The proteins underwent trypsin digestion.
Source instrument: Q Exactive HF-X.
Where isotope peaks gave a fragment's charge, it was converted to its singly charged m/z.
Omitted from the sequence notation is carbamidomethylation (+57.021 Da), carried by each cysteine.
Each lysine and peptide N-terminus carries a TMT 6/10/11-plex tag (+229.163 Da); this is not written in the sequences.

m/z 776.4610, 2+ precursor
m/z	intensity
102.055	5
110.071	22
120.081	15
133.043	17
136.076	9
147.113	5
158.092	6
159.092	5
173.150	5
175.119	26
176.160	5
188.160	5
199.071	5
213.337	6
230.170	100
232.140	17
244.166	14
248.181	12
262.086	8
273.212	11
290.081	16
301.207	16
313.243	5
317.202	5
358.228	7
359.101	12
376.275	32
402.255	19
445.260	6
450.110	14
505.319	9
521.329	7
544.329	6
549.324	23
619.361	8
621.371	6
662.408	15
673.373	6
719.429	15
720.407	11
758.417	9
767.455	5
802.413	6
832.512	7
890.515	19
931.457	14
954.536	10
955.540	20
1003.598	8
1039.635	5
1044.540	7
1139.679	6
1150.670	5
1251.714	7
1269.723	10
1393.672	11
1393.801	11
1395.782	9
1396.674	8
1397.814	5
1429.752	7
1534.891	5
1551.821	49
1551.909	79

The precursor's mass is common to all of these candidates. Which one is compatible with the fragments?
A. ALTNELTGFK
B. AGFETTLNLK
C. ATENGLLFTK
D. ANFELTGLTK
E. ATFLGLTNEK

Best fit: E

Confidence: secure, 99%
What each peak is: 230.170 is cleaved tag | 1551.909 is parent | 376.275 is y1 | 549.324 is b3 | 402.255 is b2 | 890.515 is y6 | 301.207 is b1 | 719.429 is b5 | 662.408 is b4 | 120.081 is imm(F) | 273.212 is a1 | 720.407 is y4 | 505.319 is y2 | 1003.598 is y7 | 619.361 is y3 | 1251.714 is y9 | 832.512 is b6 | 521.329 is a3 | 1150.670 is y8 | 102.055 is imm(E) | 767.455 is parent-H2O++